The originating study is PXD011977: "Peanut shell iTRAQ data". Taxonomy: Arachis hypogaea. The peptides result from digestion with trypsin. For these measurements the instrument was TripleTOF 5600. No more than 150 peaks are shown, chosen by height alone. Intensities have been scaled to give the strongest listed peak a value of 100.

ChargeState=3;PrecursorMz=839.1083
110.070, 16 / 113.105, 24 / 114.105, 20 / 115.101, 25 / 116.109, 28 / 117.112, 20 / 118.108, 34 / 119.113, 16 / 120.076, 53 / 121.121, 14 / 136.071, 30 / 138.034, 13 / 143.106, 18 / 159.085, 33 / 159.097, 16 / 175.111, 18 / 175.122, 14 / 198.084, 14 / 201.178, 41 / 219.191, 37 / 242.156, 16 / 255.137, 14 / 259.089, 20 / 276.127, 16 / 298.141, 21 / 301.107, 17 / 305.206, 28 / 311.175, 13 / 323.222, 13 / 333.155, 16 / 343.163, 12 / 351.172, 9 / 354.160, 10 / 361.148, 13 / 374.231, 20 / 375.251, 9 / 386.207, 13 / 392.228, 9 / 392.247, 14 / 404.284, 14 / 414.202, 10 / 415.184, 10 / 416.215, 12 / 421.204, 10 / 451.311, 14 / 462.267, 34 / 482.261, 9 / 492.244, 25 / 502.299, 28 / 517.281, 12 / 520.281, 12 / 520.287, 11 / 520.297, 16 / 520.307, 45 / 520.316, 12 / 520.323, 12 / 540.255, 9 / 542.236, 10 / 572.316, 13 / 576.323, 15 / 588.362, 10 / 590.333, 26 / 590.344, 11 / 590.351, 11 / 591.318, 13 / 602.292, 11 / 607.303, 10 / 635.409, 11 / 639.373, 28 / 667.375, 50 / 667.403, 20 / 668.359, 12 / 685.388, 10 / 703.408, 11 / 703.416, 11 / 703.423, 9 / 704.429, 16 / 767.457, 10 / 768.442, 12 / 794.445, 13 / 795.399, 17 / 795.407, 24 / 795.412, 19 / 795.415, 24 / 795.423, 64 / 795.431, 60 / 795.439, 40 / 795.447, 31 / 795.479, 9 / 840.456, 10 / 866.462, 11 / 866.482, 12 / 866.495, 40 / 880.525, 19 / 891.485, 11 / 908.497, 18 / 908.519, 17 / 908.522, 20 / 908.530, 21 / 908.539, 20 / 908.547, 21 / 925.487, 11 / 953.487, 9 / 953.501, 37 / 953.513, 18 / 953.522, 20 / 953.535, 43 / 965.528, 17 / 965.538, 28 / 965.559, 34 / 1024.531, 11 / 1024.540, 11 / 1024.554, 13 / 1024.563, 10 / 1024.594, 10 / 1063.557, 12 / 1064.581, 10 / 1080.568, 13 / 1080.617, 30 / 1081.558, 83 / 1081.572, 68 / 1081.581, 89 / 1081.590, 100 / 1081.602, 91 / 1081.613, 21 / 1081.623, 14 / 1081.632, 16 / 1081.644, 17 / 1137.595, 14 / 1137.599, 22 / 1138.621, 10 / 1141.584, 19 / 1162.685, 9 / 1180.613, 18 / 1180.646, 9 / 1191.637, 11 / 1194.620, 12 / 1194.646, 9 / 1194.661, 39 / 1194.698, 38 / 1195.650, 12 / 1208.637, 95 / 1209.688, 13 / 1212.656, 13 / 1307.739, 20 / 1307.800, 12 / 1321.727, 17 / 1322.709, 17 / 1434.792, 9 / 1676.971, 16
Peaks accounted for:
y1 +R 175.12
y4 +SVT 462.27
y5 +Q 590.33
y6 +I 703.42
y7 +Y 866.48
y8 +S 953.50
y9 +A 1024.55
y10 +G 1081.56
y11 +L 1194.66
y12 +L 1307.74
b1 +(+304.21)-S 392.25
b2 +Q 520.31
b3 +F 667.38
b4 +Q 795.43
b5 +L 908.52
b6 +G 965.54
b7 +N(+0.98) 1080.57
b8 +G 1137.60
b9 +A 1208.64
b10 +L 1321.73
b11 +L 1434.79
y5-H2O 572.32
y16-H2O++ 795.42
b2-H2O 502.30
b5-NH3 891.49
b7-NH3 1063.56
a3 639.37
a5 880.53
internal LGN(+0.98)G 343.16
internal QLGN(+0.98) 414.20
internal QSVT 416.22
internal QFQL 517.28
reporter 113.11
reporter 114.11
reporter 116.11
reporter 117.11
reporter 118.11
reporter 119.11
reporter 121.12
Match: (+304.21)-SQFQLGN(+0.98)GALLGASYIQSVTR
Confidence: confident, 99%
Elemental formula: C104[13C]7H179N30[15N]O35
Theoretical neutral mass: 2514.3385 Da
Matched intensity: 31%
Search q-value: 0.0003